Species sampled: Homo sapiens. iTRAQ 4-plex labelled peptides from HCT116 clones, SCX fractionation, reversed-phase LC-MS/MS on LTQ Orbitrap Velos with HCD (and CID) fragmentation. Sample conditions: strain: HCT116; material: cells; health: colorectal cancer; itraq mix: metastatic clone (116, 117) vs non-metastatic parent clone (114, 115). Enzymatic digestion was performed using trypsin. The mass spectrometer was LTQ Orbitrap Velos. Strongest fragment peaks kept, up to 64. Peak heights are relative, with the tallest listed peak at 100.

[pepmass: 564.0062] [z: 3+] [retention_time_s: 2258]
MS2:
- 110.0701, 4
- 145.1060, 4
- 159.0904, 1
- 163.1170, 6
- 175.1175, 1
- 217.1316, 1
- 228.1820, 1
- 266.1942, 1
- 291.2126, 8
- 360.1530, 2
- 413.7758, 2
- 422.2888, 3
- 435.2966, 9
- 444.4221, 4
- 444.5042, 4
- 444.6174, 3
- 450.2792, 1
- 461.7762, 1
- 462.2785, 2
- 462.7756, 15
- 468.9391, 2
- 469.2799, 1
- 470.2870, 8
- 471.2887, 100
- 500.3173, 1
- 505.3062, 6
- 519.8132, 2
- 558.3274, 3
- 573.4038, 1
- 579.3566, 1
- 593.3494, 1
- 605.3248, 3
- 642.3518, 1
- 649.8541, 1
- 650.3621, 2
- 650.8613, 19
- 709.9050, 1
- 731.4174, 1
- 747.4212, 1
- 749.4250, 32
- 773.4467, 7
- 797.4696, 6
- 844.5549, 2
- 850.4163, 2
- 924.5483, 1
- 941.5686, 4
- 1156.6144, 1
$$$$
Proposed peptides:
1. (+144.10)-K(+144.10)RPVGDPFDVK(+144.10) (0.99)
Theoretical neutral mass: 1688.9939 Da; Bond coverage: 7 of 10; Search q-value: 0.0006; Order not fixed by the main ion series: K1-R2, P3-G5
Ion assignments: 291.2126 = y1, 505.3062 = y3, 749.4250 = y5, 573.4038 = b2, 413.7758 = b5^2+, 941.5686 = b6, 471.2887 = b6^2+, 519.8132 = b7^2+, 593.3494 = b8^2+, 650.8613 = b9^2+, 731.4174 = y5-H2O, 924.5483 = b6-NH3, 462.2785 = b6-H2O^2+, 462.7756 = b6-NH3^2+, 642.3518 = b9-NH3^2+, 558.3274 = parent-NH3^3+, 360.1530 = int(DPF)